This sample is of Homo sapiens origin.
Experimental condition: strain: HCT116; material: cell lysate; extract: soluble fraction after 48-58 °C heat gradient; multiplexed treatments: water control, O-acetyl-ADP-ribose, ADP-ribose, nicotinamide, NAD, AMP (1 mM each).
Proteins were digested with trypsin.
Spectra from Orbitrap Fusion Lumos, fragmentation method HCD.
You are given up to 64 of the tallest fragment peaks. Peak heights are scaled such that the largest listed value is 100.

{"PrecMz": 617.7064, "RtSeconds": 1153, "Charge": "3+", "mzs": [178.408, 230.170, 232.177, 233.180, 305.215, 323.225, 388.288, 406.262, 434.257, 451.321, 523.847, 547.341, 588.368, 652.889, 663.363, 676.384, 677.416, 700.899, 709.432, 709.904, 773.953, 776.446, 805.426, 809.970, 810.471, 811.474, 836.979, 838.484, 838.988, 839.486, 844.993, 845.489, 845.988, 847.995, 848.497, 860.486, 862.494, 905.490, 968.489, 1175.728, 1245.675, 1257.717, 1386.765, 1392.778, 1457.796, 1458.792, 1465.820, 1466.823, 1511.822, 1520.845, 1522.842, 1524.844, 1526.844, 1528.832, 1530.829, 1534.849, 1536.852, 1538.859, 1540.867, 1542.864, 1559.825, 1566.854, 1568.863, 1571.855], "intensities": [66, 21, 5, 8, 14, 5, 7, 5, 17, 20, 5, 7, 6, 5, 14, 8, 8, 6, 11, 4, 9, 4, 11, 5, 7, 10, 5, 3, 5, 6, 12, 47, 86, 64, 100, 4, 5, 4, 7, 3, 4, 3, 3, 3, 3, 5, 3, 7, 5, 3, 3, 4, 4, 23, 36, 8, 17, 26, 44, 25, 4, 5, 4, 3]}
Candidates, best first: {"(tmtpro)-EIEEYK(tmtpro)K(tmtpro)": "45%", "(tmtpro)-ELEEYK(tmtpro)K(tmtpro)": "45%"}
Mass alone cannot separate the I and L versions.
Measured neutral mass: 1850.097 Da
Peaks accounted for for the first candidate:
  451.321 y1
  523.847 y3++
  1175.728 y4
  588.368 y4++
  652.889 y5++
  709.432 y6++
  434.257 b1
  547.341 b2
  676.384 b3
  805.426 b4
  968.489 b5
  700.899 b6++
  406.262 a1
  305.215 intact tag